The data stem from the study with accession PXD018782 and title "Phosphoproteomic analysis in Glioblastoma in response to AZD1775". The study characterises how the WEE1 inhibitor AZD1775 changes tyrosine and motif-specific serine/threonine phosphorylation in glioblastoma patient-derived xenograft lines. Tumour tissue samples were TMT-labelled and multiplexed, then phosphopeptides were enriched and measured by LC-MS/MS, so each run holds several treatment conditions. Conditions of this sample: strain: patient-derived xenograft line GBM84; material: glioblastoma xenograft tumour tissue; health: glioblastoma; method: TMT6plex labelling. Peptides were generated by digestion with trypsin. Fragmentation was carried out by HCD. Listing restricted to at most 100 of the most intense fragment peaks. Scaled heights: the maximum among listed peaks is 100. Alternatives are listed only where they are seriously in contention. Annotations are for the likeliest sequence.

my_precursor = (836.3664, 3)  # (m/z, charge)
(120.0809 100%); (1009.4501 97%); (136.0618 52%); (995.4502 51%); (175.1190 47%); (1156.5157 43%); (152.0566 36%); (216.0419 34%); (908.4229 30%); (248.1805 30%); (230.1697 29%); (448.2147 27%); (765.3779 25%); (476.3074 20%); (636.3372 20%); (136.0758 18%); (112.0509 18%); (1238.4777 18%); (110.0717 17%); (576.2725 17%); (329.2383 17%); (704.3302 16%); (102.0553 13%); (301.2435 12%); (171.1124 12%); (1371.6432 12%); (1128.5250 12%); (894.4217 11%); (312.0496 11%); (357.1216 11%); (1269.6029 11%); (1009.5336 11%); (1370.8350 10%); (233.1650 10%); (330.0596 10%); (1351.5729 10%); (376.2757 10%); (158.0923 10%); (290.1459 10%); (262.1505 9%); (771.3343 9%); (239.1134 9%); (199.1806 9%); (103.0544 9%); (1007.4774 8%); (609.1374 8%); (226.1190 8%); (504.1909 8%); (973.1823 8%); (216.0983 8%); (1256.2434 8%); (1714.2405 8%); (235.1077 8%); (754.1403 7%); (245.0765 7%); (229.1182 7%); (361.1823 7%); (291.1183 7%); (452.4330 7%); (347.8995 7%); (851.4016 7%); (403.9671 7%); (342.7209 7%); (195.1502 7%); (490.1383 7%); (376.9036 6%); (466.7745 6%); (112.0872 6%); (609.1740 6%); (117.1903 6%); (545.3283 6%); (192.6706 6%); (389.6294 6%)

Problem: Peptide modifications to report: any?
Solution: Yes. Mods: a TMT 6/10/11-plex tag on the N-terminus, carbamidomethylation on C3 and phosphorylation on Y9.

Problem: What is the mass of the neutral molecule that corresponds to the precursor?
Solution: Result 2506.077 Da; calc: (m/z − 1.00728) × 3.

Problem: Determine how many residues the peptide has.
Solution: It has 18 residues.

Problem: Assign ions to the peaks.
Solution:
175.1190  y1 +R
290.1459  y2 +D
361.1823  y3 +A
448.2147  y4 +S
576.2725  y5 +Q
704.3302  y6 +Q
851.4016  y7 +F
908.4229  y8 +G
995.4502  y9 +S
1238.4777  y10 +Y(ph)
1351.5729  y11 +L
329.2383  b1 +(tmt)-V
476.3074  b2 +F
636.3372  b3 +C(cam)
765.3779  b4 +E
894.4217  b5 +E
1009.4501  b6 +D
1156.5157  b7 +F
1269.6029  b8 +L
158.0923  y1-NH3
216.0983  y4-NH3^2+
301.2435  a1
1128.5250  a7
245.0765  internal ED
357.1216  internal LY(ph)
504.1909  internal FLY(ph)
102.0553  immonium E
112.0872  immonium R-NH3
120.0809  immonium F
136.0758  immonium Y
216.0419  immonium Y(ph)
230.1697  intact tag

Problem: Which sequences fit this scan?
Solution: {"(tmt)-VFC(cam)EEDFLY(ph)SGFQQSADR": "very strong, 99%"}